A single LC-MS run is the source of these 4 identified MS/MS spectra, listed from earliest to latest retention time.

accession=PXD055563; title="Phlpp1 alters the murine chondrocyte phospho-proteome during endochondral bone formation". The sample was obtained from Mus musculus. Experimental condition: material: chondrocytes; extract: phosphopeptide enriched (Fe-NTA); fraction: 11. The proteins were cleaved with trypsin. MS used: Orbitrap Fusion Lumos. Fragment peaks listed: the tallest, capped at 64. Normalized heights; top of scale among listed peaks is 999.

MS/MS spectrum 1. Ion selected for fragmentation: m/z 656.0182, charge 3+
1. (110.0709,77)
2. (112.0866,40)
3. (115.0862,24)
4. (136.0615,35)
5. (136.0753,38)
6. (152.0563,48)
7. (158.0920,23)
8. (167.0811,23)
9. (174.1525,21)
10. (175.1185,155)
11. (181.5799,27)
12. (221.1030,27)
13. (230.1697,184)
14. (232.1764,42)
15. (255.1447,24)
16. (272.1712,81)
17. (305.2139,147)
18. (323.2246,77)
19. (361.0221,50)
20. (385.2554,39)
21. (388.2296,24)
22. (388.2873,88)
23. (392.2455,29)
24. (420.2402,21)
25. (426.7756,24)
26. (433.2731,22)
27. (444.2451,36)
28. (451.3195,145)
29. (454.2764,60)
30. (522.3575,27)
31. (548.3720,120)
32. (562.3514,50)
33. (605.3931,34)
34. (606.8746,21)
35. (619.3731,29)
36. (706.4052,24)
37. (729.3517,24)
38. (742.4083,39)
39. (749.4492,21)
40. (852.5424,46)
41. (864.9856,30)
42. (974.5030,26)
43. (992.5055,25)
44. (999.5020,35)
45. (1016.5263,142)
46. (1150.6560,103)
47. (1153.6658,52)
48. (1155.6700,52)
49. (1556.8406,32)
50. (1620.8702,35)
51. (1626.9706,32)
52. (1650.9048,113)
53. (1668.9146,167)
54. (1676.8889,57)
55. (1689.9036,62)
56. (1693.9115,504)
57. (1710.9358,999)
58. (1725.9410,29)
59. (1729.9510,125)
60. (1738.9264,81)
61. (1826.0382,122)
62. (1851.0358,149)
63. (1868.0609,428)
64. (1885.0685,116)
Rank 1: [TMTpro]-K[TMTpro]DENYRS[Phospho]LPR [very likely]
Calculated monoisotopic mass: 1965.0330 Da; Precursor mass error: -0.1 ppm; Source protein: Partitioning defective 3 homolog (Pard3, Q99NH2); Location: 195-204; Residues the ladder does not order: K1-D2, E3-S7
Marked peaks:
1. (110.0709,77) = ?
2. (112.0866,40) = R-NH3 immonium
3. (115.0862,24) = ?
4. (136.0615,35) = ?
5. (136.0753,38) = Y immonium
6. (152.0563,48) = ?
7. (158.0920,23) = y1-NH3
8. (167.0811,23) = ?
9. (174.1525,21) = ?
10. (175.1185,155) = y1
11. (181.5799,27) = ?
12. (221.1030,27) = ?
13. (230.1697,184) = ?
14. (232.1764,42) = ?
15. (255.1447,24) = y2-NH3
16. (272.1712,81) = y2
17. (305.2139,147) = intact tag
18. (323.2246,77) = ?
19. (361.0221,50) = ?
20. (385.2554,39) = y3
21. (388.2296,24) = ?
22. (388.2873,88) = ?
23. (392.2455,29) = ?
24. (420.2402,21) = ?
25. (426.7756,24) = b2²⁺
26. (433.2731,22) = ?
27. (444.2451,36) = y7-H3PO4²⁺
28. (451.3195,145) = ?
29. (454.2764,60) = y4-H3PO4
30. (522.3575,27) = ?
31. (548.3720,120) = ?
32. (562.3514,50) = ?
33. (605.3931,34) = ?
34. (606.8746,21) = ?
35. (619.3731,29) = ?
36. (706.4052,24) = ?
37. (729.3517,24) = ?
38. (742.4083,39) = b7-H3PO4²⁺
39. (749.4492,21) = ?
40. (852.5424,46) = b2
41. (864.9856,30) = ?
42. (974.5030,26) = ?
43. (992.5055,25) = ?
44. (999.5020,35) = ?
45. (1016.5263,142) = y8-H3PO4
46. (1150.6560,103) = ?
47. (1153.6658,52) = ?
48. (1155.6700,52) = ?
49. (1556.8406,32) = ?
50. (1620.8702,35) = ?
51. (1626.9706,32) = ?
52. (1650.9048,113) = ?
53. (1668.9146,167) = ?
54. (1676.8889,57) = ?
55. (1689.9036,62) = ?
56. (1693.9115,504) = ?
57. (1710.9358,999) = ?
58. (1725.9410,29) = ?
59. (1729.9510,125) = ?
60. (1738.9264,81) = ?
61. (1826.0382,122) = ?
62. (1851.0358,149) = ?
63. (1868.0609,428) = ?
64. (1885.0685,116) = ?

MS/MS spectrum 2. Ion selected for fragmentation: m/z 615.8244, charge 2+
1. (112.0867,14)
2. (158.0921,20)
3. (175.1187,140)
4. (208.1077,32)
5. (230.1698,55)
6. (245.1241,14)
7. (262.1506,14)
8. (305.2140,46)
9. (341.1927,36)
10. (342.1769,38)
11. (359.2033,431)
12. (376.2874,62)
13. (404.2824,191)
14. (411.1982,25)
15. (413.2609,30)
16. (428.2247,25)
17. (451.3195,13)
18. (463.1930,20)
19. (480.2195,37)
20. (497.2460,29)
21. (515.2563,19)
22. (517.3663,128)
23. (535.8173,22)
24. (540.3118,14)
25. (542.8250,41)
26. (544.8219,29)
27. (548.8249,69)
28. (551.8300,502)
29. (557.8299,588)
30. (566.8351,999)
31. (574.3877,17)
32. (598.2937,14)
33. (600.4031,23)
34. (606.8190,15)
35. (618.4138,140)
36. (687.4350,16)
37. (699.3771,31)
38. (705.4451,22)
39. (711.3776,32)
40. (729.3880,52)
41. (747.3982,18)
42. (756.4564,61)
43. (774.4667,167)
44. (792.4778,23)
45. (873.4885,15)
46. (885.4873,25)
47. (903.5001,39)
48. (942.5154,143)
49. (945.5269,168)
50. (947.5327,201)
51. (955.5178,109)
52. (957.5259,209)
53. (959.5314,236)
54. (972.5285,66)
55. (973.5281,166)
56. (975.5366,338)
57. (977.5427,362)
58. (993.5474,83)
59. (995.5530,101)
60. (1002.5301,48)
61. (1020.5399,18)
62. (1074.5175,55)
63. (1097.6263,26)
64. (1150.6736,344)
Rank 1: [TMTpro]-VLTSS[Phospho]PSR [near certain]
Calculated monoisotopic mass: 1229.6342 Da; Precursor mass error: +0.1 ppm; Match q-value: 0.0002; Source protein: Pleckstrin homology-like domain family B member 1 (Phldb1, Q6PDH0); Location: 416-423; Residues the ladder does not order: none
Marked peaks:
1. (112.0867,14) = R-NH3 immonium
2. (158.0921,20) = y1-NH3
3. (175.1187,140) = y1
4. (208.1077,32) = ?
5. (230.1698,55) = ?
6. (245.1241,14) = y2-NH3
7. (262.1506,14) = y2
8. (305.2140,46) = intact tag
9. (341.1927,36) = y3-H2O
10. (342.1769,38) = y3-NH3
11. (359.2033,431) = y3
12. (376.2874,62) = a1
13. (404.2824,191) = b1
14. (411.1982,25) = ?
15. (413.2609,30) = ?
16. (428.2247,25) = y4-H3PO4
17. (451.3195,13) = ?
18. (463.1930,20) = ?
19. (480.2195,37) = ?
20. (497.2460,29) = ?
21. (515.2563,19) = y5-H3PO4
22. (517.3663,128) = b2
23. (535.8173,22) = ?
24. (540.3118,14) = ?
25. (542.8250,41) = ?
26. (544.8219,29) = ?
27. (548.8249,69) = ?
28. (551.8300,502) = ?
29. (557.8299,588) = ?
30. (566.8351,999) = prec-H3PO4²⁺
31. (574.3877,17) = ?
32. (598.2937,14) = ?
33. (600.4031,23) = b3-H2O
34. (606.8190,15) = prec-H2O²⁺
35. (618.4138,140) = b3
36. (687.4350,16) = b4-H2O
37. (699.3771,31) = ?
38. (705.4451,22) = b4
39. (711.3776,32) = ?
40. (729.3880,52) = y7-H3PO4
41. (747.3982,18) = ?
42. (756.4564,61) = ?
43. (774.4667,167) = b5-H3PO4
44. (792.4778,23) = ?
45. (873.4885,15) = ?
46. (885.4873,25) = ?
47. (903.5001,39) = ?
48. (942.5154,143) = ?
49. (945.5269,168) = ?
50. (947.5327,201) = ?
51. (955.5178,109) = ?
52. (957.5259,209) = ?
53. (959.5314,236) = ?
54. (972.5285,66) = ?
55. (973.5281,166) = ?
56. (975.5366,338) = ?
57. (977.5427,362) = ?
58. (993.5474,83) = ?
59. (995.5530,101) = ?
60. (1002.5301,48) = ?
61. (1020.5399,18) = ?
62. (1074.5175,55) = ?
63. (1097.6263,26) = ?
64. (1150.6736,344) = ?

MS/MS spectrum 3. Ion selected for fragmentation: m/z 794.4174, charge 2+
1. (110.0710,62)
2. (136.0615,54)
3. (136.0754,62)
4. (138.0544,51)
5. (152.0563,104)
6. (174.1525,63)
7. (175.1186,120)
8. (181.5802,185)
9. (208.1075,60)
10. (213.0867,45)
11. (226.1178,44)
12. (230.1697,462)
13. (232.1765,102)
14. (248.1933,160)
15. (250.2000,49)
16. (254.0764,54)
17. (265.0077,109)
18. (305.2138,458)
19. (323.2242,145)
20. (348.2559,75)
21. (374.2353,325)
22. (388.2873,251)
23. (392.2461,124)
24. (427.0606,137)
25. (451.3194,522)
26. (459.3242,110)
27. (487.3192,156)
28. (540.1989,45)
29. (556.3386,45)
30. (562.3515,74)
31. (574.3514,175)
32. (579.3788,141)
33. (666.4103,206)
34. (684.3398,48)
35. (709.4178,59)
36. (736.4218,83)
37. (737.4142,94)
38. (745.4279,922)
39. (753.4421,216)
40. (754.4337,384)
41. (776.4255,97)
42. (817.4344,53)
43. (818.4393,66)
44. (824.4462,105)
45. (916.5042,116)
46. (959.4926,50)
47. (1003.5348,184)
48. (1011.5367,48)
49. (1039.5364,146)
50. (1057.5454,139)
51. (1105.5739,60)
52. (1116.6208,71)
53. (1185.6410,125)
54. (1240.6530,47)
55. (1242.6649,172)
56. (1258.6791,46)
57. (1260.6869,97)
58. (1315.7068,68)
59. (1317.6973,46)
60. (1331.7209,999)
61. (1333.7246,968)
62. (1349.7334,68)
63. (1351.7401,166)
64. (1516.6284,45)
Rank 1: [TMTpro]-S[Phospho]ISYSSQK[TMTpro] [very likely]
Calculated monoisotopic mass: 1586.8202 Da; Precursor mass error: +0.0 ppm; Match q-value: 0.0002; Source protein: Palmitoyltransferase ZDHHC5 (Zdhhc5, Q8VDZ4); Location: 634-641; Residues the ladder does not order: none
Marked peaks:
1. (110.0710,62) = ?
2. (136.0615,54) = ?
3. (136.0754,62) = Y immonium
4. (138.0544,51) = ?
5. (152.0563,104) = ?
6. (174.1525,63) = ?
7. (175.1186,120) = ?
8. (181.5802,185) = ?
9. (208.1075,60) = ?
10. (213.0867,45) = ?
11. (226.1178,44) = ?
12. (230.1697,462) = ?
13. (232.1765,102) = ?
14. (248.1933,160) = ?
15. (250.2000,49) = ?
16. (254.0764,54) = ?
17. (265.0077,109) = ?
18. (305.2138,458) = intact tag
19. (323.2242,145) = ?
20. (348.2559,75) = ?
21. (374.2353,325) = ?
22. (388.2873,251) = ?
23. (392.2461,124) = ?
24. (427.0606,137) = ?
25. (451.3194,522) = y1
26. (459.3242,110) = ?
27. (487.3192,156) = b2-H3PO4
28. (540.1989,45) = ?
29. (556.3386,45) = ?
30. (562.3515,74) = y2-NH3
31. (574.3514,175) = b3-H3PO4
32. (579.3788,141) = y2
33. (666.4103,206) = y3
34. (684.3398,48) = ?
35. (709.4178,59) = ?
36. (736.4218,83) = y4-NH3
37. (737.4142,94) = b4-H3PO4
38. (745.4279,922) = prec-H3PO4²⁺
39. (753.4421,216) = y4
40. (754.4337,384) = ?
41. (776.4255,97) = ?
42. (817.4344,53) = ?
43. (818.4393,66) = ?
44. (824.4462,105) = b5-H3PO4
45. (916.5042,116) = y5
46. (959.4926,50) = ?
47. (1003.5348,184) = y6
48. (1011.5367,48) = ?
49. (1039.5364,146) = b7-H3PO4
50. (1057.5454,139) = ?
51. (1105.5739,60) = ?
52. (1116.6208,71) = y7
53. (1185.6410,125) = ?
54. (1240.6530,47) = ?
55. (1242.6649,172) = ?
56. (1258.6791,46) = ?
57. (1260.6869,97) = ?
58. (1315.7068,68) = ?
59. (1317.6973,46) = ?
60. (1331.7209,999) = ?
61. (1333.7246,968) = ?
62. (1349.7334,68) = ?
63. (1351.7401,166) = ?
64. (1516.6284,45) = ?

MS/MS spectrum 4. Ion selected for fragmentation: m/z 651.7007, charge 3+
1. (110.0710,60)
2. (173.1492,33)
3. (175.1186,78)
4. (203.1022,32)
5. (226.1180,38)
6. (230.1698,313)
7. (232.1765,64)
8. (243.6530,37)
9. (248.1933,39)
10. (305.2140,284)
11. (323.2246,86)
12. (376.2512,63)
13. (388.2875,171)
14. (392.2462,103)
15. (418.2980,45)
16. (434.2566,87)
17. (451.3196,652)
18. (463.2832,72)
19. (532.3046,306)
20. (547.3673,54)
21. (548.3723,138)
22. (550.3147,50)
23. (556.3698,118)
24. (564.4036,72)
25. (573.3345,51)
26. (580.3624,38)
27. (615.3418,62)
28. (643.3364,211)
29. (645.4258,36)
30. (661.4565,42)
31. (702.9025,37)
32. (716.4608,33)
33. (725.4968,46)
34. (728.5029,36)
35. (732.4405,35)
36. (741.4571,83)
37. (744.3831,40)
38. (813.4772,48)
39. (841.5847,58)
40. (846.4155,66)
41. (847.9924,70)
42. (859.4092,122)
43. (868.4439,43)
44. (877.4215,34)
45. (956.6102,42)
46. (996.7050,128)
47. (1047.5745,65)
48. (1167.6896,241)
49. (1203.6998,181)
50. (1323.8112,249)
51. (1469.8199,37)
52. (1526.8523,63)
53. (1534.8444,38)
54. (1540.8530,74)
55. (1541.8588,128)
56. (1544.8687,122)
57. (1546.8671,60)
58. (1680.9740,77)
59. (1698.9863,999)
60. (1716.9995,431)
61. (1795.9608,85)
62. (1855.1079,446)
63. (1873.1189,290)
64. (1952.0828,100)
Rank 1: [TMTpro]-SAS[Phospho]PDDIK[TMTpro]K[TMTpro] [near certain]
Calculated monoisotopic mass: 1952.0801 Da; Precursor mass error: +0.1 ppm; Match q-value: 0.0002; Source protein: DnaJ homolog subfamily B member 2 (Dnajb2, Q9QYI5); Location: 13-21; Residues the ladder does not order: P4-D5, I7-K8
Marked peaks:
1. (110.0710,60) = ?
2. (173.1492,33) = ?
3. (175.1186,78) = ?
4. (203.1022,32) = ?
5. (226.1180,38) = ?
6. (230.1698,313) = ?
7. (232.1765,64) = ?
8. (243.6530,37) = ?
9. (248.1933,39) = ?
10. (305.2140,284) = intact tag
11. (323.2246,86) = ?
12. (376.2512,63) = ?
13. (388.2875,171) = ?
14. (392.2462,103) = b1
15. (418.2980,45) = ?
16. (434.2566,87) = ?
17. (451.3196,652) = y1
18. (463.2832,72) = b2
19. (532.3046,306) = b3-H3PO4
20. (547.3673,54) = y4-H2O²⁺
21. (548.3723,138) = ?
22. (550.3147,50) = ?
23. (556.3698,118) = y4²⁺
24. (564.4036,72) = ?
25. (573.3345,51) = ?
26. (580.3624,38) = ?
27. (615.3418,62) = ?
28. (643.3364,211) = ?
29. (645.4258,36) = ?
30. (661.4565,42) = ?
31. (702.9025,37) = b8-H3PO4²⁺
32. (716.4608,33) = ?
33. (725.4968,46) = ?
34. (728.5029,36) = ?
35. (732.4405,35) = y8-H3PO4²⁺
36. (741.4571,83) = ?
37. (744.3831,40) = b5-H3PO4
38. (813.4772,48) = ?
39. (841.5847,58) = ?
40. (846.4155,66) = ?
41. (847.9924,70) = ?
42. (859.4092,122) = b6-H3PO4
43. (868.4439,43) = ?
44. (877.4215,34) = ?
45. (956.6102,42) = ?
46. (996.7050,128) = y3
47. (1047.5745,65) = ?
48. (1167.6896,241) = ?
49. (1203.6998,181) = ?
50. (1323.8112,249) = y6
51. (1469.8199,37) = ?
52. (1526.8523,63) = ?
53. (1534.8444,38) = ?
54. (1540.8530,74) = ?
55. (1541.8588,128) = ?
56. (1544.8687,122) = ?
57. (1546.8671,60) = ?
58. (1680.9740,77) = ?
59. (1698.9863,999) = ?
60. (1716.9995,431) = ?
61. (1795.9608,85) = ?
62. (1855.1079,446) = ?
63. (1873.1189,290) = ?
64. (1952.0828,100) = ?